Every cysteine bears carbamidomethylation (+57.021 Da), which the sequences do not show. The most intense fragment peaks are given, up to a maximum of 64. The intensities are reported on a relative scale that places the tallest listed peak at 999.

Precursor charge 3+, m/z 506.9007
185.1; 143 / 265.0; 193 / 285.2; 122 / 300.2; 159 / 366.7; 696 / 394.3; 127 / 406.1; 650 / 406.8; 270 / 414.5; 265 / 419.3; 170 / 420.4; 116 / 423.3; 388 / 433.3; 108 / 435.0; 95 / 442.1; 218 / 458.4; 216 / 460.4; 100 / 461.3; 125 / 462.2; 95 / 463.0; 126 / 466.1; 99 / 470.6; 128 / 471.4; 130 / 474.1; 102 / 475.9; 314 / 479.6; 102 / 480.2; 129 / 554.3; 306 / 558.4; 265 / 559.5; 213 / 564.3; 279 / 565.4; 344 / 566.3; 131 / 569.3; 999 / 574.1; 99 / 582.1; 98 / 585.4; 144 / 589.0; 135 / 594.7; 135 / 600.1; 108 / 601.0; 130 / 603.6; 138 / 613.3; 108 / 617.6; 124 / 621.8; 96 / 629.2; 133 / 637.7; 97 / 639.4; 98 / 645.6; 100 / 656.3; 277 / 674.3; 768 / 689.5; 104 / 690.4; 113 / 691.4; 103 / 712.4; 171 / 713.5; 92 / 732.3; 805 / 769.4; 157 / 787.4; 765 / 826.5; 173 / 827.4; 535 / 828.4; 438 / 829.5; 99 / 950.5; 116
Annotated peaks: 285.2 (y(4)²⁺) | 366.7 (y(5)²⁺) | 394.3 (b(8)²⁺) | 406.1 (y(3)) | 423.3 (y(6)²⁺) | 475.9 (b(9)²⁺) | 569.3 (y(4)) | 656.3 (b(7)-H2O) | 674.3 (b(7)) | 732.3 (y(5)) | 769.4 (b(8)-H2O) | 787.4 (b(8)) | 950.5 (b(9))
Top hit: LGSEDTAIYYCAR
Reliability: fairly confident
Mods: only the fixed ones
Mass error: -1.2 ppm
Explained intensity: 43%
Cleavages seen: 4 of 12
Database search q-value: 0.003
Precursor neutral mass: 1517.680 Da

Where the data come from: The digestion used trypsin. Expect fragment mass errors of up to 0.5 m/z.